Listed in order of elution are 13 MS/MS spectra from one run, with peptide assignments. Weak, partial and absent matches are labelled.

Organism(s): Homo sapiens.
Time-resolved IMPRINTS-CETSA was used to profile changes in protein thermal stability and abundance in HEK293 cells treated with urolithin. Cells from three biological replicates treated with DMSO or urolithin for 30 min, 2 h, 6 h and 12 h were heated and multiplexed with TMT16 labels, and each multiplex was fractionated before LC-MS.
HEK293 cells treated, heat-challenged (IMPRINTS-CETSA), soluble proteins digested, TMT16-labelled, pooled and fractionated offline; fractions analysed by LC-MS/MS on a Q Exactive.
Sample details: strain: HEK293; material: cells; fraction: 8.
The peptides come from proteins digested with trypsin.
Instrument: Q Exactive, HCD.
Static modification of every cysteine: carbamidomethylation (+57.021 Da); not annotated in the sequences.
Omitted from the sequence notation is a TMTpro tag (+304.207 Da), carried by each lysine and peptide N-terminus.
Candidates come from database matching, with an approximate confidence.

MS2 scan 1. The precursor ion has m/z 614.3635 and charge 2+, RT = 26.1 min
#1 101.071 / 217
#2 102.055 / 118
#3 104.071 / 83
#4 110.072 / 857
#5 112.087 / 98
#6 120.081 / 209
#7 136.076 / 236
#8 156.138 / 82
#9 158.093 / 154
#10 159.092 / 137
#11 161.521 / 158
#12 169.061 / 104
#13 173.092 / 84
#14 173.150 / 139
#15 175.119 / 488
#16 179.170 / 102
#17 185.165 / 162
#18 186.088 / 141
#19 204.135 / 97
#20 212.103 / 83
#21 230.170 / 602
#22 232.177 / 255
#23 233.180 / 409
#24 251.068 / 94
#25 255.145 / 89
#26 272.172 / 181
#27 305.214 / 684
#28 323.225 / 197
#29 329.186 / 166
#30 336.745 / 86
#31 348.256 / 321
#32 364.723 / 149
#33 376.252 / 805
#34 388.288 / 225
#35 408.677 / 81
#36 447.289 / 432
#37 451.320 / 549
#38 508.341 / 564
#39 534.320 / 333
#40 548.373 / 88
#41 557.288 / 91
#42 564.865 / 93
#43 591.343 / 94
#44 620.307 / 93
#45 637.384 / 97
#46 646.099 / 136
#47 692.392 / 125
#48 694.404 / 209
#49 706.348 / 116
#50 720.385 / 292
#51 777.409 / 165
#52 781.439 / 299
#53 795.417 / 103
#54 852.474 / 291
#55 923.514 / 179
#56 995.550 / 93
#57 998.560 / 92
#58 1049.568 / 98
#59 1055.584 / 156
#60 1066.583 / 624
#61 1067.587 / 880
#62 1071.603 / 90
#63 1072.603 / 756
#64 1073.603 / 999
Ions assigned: 451.32: y1 +K, 508.34: y2 +G, 637.38: y3 +E, 694.40: y4 +G, 781.44: y5 +S, 852.47: y6 +A, 376.25: b1 +A, 447.29: b2 +A, 534.32: b3 +S, 591.34: b4 +G, 720.39: b5 +E, 777.41: b6 +G, 348.26: a1, 692.39: a5, 102.06: immonium E, 305.21: cleaved tag
Suggested sequence: AASGEGK
Probability correct: 90%
Monoisotopic mass: 1226.7116 Da

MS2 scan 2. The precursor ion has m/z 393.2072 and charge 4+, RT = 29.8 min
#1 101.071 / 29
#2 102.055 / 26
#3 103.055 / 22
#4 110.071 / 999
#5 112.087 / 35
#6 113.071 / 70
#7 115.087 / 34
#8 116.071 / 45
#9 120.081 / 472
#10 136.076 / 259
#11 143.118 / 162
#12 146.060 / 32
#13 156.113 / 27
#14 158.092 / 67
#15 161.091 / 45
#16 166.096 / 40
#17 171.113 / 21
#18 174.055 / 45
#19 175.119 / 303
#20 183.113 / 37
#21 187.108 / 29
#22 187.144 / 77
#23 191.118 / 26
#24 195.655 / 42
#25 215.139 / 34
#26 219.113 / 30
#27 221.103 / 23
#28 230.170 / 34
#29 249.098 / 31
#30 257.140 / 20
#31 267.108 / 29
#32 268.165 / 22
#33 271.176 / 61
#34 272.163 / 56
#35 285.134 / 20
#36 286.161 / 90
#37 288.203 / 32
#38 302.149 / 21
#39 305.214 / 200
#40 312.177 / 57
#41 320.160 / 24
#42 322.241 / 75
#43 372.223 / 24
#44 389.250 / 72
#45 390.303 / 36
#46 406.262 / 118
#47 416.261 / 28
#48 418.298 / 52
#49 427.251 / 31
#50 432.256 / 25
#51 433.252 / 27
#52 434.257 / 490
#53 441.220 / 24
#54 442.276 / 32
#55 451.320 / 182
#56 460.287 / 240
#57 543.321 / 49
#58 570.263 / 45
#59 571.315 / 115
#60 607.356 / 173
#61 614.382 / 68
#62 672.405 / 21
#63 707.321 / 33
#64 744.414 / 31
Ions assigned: no ion series assigned
Suggested sequence: no confident match

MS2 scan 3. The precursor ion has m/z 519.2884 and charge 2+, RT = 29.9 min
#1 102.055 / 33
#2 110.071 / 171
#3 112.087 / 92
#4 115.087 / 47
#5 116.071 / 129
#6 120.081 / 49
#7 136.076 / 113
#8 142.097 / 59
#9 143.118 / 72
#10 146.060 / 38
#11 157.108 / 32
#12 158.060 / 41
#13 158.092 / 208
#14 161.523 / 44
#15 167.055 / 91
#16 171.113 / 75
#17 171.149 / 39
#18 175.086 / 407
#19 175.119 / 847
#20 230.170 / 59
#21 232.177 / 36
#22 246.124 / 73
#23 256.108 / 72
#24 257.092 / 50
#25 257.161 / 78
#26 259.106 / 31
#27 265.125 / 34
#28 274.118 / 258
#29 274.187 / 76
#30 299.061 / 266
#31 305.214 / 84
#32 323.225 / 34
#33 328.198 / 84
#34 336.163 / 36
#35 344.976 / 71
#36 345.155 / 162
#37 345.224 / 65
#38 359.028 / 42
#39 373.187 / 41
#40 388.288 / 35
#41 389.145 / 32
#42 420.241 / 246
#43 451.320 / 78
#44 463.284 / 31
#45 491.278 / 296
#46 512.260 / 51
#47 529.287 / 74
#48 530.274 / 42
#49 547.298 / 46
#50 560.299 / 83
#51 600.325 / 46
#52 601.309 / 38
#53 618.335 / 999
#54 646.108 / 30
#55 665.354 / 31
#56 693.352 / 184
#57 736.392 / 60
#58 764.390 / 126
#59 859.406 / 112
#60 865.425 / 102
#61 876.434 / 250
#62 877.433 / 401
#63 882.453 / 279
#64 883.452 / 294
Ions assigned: 175.12: y1 +R, 274.19: y2 +V, 345.22: y3 +A, 547.30: y5 +AM, 491.28: b2 +EG, 693.35: b4 +AM, 764.39: b5 +A, 157.11: y1-H2O, 158.09: y1-NH3, 257.16: y2-NH3, 328.20: y3-NH3, 530.27: y5-NH3, 463.28: a2, 736.39: a5, 373.19: int. AMAV, 102.06: immonium E, 112.09: immonium R-NH3, 305.21: cleaved tag
Suggested sequence: EGAMAVR
Probability correct: 55%

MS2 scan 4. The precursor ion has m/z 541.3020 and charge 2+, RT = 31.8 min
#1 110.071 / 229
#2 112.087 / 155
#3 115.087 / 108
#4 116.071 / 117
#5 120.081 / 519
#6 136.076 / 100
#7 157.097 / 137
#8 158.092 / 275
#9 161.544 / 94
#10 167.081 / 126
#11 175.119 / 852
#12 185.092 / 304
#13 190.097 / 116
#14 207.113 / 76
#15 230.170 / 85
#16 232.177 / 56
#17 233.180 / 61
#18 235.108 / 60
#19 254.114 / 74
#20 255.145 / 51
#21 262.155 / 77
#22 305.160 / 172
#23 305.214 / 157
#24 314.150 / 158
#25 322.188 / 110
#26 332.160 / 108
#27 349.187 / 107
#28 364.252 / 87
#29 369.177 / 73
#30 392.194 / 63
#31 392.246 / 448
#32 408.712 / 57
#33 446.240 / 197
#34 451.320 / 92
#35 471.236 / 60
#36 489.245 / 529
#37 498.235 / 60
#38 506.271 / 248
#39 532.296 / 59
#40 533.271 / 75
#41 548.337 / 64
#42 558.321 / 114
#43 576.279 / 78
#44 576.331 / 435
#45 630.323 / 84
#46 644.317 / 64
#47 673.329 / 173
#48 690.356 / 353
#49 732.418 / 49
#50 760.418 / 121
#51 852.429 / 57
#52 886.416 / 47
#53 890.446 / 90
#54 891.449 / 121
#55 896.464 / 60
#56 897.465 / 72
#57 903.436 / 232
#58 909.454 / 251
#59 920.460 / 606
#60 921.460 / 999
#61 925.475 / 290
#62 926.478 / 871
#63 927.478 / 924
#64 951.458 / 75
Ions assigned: 175.12: y1 +R, 322.19: y2 +F, 506.27: y4 +PS, 690.36: y6 +PS, 392.25: b1 +S, 576.33: b3 +PS, 760.42: b5 +PS, 158.09: y1-NH3, 305.16: y2-NH3, 392.19: y3-NH3, 489.25: y4-NH3, 576.28: y5-NH3, 673.33: y6-NH3, 558.32: b3-H2O, 364.25: a1, 548.34: a3, 732.42: a5, 532.30: parent-H2O^2, 314.15: int. PSF-H2O, 332.16: int. PSF, 369.18: int. PSPS, 112.09: immonium R-NH3, 120.08: immonium F, 305.21: cleaved tag
Suggested sequence: SPSPSFR
Probability correct: 45%

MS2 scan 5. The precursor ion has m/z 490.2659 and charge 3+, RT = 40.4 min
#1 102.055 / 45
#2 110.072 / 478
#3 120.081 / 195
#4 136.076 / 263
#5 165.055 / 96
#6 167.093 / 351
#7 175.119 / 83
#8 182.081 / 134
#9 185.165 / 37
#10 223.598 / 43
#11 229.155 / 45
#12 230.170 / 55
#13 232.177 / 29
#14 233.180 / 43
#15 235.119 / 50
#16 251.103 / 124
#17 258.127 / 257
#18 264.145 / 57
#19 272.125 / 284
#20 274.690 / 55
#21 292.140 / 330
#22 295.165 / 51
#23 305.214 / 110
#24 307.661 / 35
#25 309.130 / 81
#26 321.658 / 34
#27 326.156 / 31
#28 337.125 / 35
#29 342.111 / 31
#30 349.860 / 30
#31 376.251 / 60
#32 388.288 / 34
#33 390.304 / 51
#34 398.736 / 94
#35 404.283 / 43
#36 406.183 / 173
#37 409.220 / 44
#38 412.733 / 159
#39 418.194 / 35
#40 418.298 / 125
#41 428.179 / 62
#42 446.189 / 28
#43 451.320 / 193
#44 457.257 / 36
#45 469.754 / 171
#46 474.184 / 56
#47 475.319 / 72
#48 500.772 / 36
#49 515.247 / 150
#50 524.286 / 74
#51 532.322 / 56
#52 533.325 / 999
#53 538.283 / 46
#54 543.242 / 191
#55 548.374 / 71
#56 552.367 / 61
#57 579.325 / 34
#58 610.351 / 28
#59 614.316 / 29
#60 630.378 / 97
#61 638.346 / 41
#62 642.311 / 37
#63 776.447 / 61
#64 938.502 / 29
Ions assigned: no ion series assigned
Suggested sequence: unidentified

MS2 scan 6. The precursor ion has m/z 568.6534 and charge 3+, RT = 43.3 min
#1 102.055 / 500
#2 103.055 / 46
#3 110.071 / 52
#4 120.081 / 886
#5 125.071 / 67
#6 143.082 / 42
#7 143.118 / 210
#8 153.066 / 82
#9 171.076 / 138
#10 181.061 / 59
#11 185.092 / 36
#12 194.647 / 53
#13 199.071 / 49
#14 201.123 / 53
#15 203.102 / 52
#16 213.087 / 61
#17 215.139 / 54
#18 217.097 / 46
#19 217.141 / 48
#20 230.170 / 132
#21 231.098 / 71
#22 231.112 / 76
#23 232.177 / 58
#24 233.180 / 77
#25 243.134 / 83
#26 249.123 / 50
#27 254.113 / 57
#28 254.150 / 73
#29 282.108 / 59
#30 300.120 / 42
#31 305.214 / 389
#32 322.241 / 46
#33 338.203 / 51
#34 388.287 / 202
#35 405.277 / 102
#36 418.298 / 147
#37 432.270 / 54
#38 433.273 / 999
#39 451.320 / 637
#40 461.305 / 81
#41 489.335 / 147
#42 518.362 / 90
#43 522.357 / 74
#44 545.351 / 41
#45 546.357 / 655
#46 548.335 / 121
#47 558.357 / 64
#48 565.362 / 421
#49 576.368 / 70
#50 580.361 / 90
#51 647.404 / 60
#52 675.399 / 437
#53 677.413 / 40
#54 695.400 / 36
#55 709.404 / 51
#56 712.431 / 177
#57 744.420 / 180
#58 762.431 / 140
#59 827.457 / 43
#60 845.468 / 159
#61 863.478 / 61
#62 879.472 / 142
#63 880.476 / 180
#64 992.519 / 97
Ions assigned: 451.32: y1 +K, 565.36: y2 +N, 712.43: y3 +F, 433.27: b1 +Q, 546.36: b2 +L, 675.40: b3 +E, 762.43: b4 +S, 863.48: b5 +T, 992.52: b6 +E, 548.34: y2-NH3, 695.40: y3-NH3, 744.42: b4-H2O, 845.47: b5-H2O, 405.28: a1, 518.36: a2, 647.40: a3, 203.10: int. TE-CO, 213.09: int. TE-H2O, 215.14: int. LE-CO, 231.10: int. TE, 243.13: int. LE, 102.06: immonium E, 120.08: immonium F, 305.21: cleaved tag
Suggested sequence: QLESTEFNK
Probability correct: 99%
Monoisotopic mass: 1702.9387 Da; Species: Homo sapiens

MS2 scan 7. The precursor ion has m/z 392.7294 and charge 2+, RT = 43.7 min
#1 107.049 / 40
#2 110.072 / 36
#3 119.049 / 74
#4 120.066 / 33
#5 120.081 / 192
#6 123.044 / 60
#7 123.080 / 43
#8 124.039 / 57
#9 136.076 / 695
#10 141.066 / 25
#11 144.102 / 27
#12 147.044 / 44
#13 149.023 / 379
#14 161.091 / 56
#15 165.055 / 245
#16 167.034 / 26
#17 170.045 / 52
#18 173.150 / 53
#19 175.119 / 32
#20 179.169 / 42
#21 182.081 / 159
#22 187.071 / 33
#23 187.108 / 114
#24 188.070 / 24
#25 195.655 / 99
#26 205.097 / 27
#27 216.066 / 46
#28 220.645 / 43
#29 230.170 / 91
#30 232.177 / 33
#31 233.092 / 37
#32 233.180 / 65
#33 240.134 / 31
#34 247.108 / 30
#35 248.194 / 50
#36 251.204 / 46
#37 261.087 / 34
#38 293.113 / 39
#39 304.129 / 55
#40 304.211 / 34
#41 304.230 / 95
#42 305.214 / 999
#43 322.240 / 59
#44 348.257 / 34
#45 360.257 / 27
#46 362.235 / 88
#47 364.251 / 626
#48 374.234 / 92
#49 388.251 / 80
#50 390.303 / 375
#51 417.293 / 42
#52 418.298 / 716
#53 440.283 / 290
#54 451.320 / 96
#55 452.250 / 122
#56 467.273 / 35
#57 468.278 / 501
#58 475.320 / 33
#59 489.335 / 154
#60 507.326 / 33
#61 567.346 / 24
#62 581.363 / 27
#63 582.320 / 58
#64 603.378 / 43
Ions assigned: no ion series assigned
Suggested sequence: unknown

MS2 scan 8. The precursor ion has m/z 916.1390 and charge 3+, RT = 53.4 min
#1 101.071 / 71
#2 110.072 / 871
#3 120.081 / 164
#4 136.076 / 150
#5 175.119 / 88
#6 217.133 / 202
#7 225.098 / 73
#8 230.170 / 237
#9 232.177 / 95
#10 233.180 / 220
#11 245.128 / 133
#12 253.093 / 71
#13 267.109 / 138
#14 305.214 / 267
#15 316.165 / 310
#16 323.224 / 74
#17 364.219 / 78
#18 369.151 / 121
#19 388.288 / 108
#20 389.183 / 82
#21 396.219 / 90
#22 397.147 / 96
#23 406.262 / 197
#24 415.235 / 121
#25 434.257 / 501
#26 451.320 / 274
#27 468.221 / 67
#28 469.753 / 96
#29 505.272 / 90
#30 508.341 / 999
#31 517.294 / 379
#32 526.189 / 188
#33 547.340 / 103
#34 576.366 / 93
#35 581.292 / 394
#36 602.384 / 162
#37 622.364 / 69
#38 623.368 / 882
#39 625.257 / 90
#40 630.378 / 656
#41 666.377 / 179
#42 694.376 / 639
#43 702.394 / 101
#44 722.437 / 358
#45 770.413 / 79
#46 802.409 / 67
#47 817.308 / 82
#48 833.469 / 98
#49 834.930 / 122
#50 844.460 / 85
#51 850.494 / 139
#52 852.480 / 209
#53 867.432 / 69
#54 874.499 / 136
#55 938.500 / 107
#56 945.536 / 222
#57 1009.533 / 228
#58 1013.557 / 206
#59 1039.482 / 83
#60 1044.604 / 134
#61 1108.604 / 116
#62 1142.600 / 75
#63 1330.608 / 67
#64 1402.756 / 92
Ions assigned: no ion series assigned
Suggested sequence: unidentified

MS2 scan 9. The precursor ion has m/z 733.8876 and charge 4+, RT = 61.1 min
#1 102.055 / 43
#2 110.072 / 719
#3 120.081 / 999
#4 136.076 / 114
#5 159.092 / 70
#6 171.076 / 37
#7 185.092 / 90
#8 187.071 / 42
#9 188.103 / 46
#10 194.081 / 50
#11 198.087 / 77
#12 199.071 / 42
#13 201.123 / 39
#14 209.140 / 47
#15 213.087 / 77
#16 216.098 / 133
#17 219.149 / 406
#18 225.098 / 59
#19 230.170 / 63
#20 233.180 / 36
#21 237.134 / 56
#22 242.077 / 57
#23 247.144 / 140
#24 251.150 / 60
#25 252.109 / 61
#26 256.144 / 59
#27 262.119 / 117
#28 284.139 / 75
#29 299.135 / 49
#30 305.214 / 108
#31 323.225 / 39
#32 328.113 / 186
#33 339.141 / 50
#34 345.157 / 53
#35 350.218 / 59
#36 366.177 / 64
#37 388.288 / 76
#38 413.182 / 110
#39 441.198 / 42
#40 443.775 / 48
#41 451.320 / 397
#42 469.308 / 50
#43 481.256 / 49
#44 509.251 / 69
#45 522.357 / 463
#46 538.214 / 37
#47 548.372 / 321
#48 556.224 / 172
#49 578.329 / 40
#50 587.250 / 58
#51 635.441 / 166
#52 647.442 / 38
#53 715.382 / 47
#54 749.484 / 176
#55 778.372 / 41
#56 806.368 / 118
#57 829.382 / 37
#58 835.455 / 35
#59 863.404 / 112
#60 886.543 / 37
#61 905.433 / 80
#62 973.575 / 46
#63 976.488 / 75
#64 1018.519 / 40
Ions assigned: no ion series assigned
Suggested sequence: no confident match

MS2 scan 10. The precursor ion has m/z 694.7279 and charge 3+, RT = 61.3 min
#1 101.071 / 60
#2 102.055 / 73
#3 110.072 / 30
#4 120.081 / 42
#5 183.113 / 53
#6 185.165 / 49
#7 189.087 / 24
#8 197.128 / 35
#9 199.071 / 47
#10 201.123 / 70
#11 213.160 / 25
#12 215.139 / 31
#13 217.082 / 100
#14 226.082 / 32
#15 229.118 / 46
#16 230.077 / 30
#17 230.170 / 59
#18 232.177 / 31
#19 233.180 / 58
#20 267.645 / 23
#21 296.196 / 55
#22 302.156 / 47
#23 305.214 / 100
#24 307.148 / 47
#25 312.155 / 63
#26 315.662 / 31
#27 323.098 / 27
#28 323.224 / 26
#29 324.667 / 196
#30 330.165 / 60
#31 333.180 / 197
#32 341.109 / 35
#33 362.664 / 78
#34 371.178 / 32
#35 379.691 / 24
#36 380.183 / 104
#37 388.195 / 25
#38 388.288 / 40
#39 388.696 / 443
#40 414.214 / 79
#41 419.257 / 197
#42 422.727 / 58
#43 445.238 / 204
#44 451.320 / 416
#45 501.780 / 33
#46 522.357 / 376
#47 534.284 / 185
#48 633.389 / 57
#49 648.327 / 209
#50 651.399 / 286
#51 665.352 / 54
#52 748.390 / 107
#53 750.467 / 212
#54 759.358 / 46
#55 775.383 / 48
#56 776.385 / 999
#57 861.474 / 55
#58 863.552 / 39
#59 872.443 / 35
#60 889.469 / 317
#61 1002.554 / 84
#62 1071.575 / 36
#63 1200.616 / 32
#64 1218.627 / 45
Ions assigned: no ion series assigned
Suggested sequence: unidentified

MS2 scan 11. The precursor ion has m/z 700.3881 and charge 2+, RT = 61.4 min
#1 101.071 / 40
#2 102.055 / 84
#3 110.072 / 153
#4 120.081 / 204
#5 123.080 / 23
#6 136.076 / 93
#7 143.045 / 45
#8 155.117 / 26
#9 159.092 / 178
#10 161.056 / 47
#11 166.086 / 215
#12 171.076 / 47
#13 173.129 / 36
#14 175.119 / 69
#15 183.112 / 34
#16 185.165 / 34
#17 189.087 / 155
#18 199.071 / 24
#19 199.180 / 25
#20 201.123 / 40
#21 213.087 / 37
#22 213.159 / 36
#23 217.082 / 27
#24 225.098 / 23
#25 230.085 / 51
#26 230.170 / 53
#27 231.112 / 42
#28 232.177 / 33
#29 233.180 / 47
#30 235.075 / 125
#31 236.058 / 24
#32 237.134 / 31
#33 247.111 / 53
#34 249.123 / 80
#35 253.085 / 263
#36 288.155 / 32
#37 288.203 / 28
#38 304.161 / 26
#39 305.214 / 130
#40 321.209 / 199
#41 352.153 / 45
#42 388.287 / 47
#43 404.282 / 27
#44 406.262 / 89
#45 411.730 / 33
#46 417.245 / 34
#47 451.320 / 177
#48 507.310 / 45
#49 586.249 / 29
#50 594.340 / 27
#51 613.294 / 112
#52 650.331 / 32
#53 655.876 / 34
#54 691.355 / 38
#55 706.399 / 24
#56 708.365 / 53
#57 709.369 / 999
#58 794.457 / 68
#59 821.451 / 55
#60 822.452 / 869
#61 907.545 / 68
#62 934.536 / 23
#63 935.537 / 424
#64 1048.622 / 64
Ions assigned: no ion series assigned
Suggested sequence: unassigned

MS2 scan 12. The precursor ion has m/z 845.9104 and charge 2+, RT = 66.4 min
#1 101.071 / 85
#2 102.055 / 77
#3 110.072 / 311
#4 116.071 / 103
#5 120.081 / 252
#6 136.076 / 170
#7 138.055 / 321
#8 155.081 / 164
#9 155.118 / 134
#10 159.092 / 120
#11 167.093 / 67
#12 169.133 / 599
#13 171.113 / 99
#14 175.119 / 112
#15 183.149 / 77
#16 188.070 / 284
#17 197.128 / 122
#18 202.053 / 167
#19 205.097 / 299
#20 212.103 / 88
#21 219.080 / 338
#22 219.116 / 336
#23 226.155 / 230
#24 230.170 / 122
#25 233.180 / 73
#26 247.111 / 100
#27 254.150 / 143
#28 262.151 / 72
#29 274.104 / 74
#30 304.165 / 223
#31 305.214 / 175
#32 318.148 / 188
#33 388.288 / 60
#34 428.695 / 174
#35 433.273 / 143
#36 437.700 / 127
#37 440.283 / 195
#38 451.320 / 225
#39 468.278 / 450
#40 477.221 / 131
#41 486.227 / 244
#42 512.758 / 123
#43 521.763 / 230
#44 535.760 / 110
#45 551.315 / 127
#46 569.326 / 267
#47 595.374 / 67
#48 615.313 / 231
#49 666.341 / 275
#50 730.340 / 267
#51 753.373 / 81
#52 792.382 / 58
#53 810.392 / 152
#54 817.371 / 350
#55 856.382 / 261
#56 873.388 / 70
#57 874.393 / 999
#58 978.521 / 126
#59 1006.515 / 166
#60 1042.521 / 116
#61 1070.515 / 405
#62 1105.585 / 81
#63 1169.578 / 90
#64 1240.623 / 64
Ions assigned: no ion series assigned
Suggested sequence: not identified

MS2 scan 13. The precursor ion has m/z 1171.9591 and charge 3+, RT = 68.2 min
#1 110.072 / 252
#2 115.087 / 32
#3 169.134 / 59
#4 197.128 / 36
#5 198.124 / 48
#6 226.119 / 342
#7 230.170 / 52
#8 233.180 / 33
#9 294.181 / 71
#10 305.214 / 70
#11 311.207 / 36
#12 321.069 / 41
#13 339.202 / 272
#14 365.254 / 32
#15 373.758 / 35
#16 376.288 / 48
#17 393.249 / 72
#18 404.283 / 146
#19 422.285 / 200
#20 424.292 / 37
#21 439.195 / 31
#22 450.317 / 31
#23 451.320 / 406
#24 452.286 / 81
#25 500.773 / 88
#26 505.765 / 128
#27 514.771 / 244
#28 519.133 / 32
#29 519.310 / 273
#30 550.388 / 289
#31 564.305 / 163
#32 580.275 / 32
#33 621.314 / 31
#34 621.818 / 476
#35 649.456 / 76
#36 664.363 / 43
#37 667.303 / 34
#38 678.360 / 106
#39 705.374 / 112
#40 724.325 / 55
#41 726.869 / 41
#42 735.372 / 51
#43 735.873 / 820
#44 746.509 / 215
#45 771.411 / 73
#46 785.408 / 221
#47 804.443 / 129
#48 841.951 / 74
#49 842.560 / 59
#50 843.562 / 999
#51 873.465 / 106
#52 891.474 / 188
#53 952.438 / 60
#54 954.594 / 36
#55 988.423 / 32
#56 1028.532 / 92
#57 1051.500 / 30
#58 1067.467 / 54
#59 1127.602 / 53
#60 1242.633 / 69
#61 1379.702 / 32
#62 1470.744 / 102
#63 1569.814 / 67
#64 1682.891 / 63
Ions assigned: no ion series assigned
Suggested sequence: not identified